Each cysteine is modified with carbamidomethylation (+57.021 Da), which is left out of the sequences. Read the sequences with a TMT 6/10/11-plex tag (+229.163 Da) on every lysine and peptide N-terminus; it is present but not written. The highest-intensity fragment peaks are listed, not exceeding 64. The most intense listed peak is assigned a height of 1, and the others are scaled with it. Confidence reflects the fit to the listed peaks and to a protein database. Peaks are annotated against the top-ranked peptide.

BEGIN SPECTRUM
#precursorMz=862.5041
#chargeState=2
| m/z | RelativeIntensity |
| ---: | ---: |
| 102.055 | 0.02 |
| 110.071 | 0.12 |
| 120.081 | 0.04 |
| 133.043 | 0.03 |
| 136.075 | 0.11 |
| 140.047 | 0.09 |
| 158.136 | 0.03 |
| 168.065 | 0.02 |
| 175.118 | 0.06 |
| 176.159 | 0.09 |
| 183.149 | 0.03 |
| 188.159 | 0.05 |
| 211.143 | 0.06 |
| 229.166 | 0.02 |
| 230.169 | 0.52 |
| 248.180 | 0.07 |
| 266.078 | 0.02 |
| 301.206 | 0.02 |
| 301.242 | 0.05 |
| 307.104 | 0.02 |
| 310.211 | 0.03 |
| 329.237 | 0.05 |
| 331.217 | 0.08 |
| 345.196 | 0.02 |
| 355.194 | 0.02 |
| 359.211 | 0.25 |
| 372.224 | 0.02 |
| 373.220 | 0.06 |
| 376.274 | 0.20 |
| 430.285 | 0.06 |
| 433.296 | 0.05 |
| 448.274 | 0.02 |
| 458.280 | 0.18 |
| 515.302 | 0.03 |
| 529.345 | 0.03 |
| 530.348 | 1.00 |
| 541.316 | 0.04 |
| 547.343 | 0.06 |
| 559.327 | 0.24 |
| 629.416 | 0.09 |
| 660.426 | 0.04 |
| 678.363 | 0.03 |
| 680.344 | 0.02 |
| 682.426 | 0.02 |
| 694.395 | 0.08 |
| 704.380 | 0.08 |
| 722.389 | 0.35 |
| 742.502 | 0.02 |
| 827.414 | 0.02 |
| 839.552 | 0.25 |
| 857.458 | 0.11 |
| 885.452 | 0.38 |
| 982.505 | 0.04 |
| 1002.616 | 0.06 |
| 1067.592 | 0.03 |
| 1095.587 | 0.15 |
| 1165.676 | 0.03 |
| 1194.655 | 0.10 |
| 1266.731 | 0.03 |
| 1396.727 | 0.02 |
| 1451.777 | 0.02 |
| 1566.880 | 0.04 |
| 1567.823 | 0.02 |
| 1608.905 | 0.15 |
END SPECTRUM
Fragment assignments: 376.274 = y1 +K | 433.296 = y2 +G | 530.348 = y3 +P | 629.416 = y4 +V | 742.502 = y5 +L | 839.552 = y6 +P | 1002.616 = y7 +Y | 1165.676 = y8 +Y | 1266.731 = y9 +T | 359.211 = b1 +E | 458.280 = b2 +V | 559.327 = b3 +T | 722.389 = b4 +Y | 885.452 = b5 +Y | 982.505 = b6 +P | 1095.587 = b7 +L | 1194.655 = b8 +V | 541.316 = b3-H2O | 704.380 = b4-H2O | 331.217 = a1 | 430.285 = a2 | 694.395 = a4 | 857.458 = a5 | 1067.592 = a7 | 183.149 = internal-PL-CO | 211.143 = internal-PL | 310.211 = internal-PLV | 102.055 = Imm-E | 136.075 = Imm-Y | 230.169 = intact tag
Peptide: EVTYYPLVPGK
Estimated probability: 0.99
Modified residues: only the fixed ones | Elemental formula: C77[13C]8H132N14[15N]2O21 | Calculated mass: 1722.9962 Da | Precursor error: -1.5 ppm | Share of listed intensity explained: 77% | Bond coverage: 10 of 10 | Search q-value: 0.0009 | Protein match: Calponin-homology (CH) domain-containing protein (NEMVEDRAFT_v1g239614, A7RNL3) | Specificity: one end was not made by the enzyme

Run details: Taxon: Nematostella vectensis. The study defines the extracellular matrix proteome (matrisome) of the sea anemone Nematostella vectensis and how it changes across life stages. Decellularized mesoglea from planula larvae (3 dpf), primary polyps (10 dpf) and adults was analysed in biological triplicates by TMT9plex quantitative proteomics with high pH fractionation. Experimental condition: material: decellularized mesoglea (extracellular matrix). Cleaved with trypsin. Mass spectrometer: Q Exactive.